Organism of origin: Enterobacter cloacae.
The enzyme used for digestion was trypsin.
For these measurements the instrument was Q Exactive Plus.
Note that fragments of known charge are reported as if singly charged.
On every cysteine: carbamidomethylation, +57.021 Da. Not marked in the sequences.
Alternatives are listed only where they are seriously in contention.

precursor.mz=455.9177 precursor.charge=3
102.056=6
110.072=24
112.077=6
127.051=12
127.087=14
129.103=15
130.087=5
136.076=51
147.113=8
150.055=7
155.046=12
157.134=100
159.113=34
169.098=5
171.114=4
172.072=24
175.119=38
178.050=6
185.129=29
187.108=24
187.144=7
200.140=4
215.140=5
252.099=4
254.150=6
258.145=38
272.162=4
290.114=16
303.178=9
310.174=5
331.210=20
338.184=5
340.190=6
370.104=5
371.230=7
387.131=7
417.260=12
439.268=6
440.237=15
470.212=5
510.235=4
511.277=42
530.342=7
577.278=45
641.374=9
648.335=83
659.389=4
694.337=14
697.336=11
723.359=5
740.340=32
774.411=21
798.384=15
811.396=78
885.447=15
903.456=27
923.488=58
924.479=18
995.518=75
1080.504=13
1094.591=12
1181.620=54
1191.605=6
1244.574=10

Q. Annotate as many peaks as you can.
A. 175.119: y1, 303.178: y2, 440.237: y3, 511.277: y4, 648.335: y5, 811.396: y6, 924.479: y7, 995.518: y8, 1094.591: y9, 1181.620: y10, 185.129: b2, 272.162: b3, 371.230: b4, 254.150: b3-18, 157.134: a2, 159.113: int. SV-28, 169.098: int. SV-18, 171.114: int. VA, 187.108: int. SV, 258.145: int. SVA, 110.072: imm(H), 136.076: imm(Y)

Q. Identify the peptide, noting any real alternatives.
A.
- ALSVALYHAHQR [99%]

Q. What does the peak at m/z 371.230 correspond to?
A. The peak at m/z 371.230 is assigned to b4, which represents the first 4 residues (ALSV), charge 1+.